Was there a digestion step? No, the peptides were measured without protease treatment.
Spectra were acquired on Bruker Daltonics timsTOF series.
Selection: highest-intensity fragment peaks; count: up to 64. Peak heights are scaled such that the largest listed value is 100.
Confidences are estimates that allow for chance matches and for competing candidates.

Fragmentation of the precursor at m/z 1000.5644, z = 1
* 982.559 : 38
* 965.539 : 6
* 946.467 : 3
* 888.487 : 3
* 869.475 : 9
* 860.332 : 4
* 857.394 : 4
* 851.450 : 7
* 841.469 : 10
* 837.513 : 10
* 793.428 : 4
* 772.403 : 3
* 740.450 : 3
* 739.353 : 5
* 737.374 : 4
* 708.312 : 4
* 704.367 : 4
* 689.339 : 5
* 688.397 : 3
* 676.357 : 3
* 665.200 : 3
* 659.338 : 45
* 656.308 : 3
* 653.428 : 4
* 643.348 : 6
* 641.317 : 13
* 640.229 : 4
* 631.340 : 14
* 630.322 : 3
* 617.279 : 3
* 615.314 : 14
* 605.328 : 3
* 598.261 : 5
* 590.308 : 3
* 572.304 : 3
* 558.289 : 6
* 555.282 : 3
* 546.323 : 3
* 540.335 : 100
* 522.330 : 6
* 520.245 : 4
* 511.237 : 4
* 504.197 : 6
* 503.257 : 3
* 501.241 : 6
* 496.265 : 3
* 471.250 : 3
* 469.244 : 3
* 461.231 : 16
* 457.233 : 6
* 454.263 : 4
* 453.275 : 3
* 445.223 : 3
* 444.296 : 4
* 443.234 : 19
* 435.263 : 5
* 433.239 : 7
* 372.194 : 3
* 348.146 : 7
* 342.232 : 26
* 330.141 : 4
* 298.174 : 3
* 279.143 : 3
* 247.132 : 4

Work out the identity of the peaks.
342.232 (y3 +PLL); 540.335 (y5 +PT); 653.428 (y6 +L); 740.450 (y7 +S); 837.513 (y8 +P); 348.146 (b3 +YPS); 461.231 (b4 +L); 558.289 (b5 +P); 659.338 (b6 +T); 869.475 (b8 +PL); 522.330 (y5-H2O); 443.234 (b4-H2O); 641.317 (b6-H2O); 851.450 (b8-H2O); 433.239 (a4); 631.340 (a6); 841.469 (a8); 982.559 (precursor-H2O); 298.174 (int(PSL))

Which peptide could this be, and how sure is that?
YPSLPTPLL (0.99)

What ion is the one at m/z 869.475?
m/z 869.475 is b8: the first 8 residues (YPSLPTPL), charge 1+.

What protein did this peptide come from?
Nuclear envelope pore membrane protein POM 121 (POM121, Q96HA1), residues 198 to 206 (shared; other genes: 1).